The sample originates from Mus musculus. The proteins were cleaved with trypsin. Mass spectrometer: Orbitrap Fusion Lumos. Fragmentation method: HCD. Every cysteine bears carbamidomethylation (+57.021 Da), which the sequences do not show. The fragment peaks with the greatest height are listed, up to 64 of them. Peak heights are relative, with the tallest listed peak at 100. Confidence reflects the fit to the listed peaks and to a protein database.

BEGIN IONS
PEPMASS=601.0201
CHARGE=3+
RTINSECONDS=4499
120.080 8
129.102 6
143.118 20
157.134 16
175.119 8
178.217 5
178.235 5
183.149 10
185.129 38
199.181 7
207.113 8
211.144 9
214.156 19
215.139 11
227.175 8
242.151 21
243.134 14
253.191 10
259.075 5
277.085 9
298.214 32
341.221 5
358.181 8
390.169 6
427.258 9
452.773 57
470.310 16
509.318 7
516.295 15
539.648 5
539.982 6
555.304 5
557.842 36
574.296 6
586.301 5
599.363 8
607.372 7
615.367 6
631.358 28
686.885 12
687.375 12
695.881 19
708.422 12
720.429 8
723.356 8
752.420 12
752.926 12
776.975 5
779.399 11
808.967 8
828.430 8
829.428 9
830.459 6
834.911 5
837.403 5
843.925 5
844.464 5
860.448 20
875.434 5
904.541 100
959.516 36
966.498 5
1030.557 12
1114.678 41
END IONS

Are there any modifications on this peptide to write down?
Yes, record oxidation on M6.

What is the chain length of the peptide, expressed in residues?
Number of residues: 16.

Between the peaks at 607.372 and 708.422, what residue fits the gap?
That is a gap of 101.050, so it matches threonine (T) (residue mass 101.048).

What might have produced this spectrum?
IALLEM[+15.9949]PLPVTHPVVR [0.99]

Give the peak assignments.
157.134,a2
175.119,y1
183.149,int. PL-CO
185.129,b2
199.181,int. LL-CO
211.144,int. PL
215.139,int. LE-CO
227.175,int. LL
243.134,int. LE
259.075,int. EM[+15.9949]-H2O
277.085,int. EM[+15.9949]
298.214,b3
358.181,int. M[+15.9949]PL
390.169,int. LEM[+15.9949]
427.258,int. ALLE
452.773,y8++
470.310,y4
509.318,y9++
539.648,y14+++
539.982,y14+++ iso1
557.842,y10++
599.363,y11-CH4SO++
607.372,y5
631.358,y11++
686.885,y12-H2O++
687.375,b6
695.881,y12++
708.422,y6
720.429,y13-CH4SO++
752.420,y13++
752.926,y13++ iso1
808.967,y14++
904.541,y8
1114.678,y10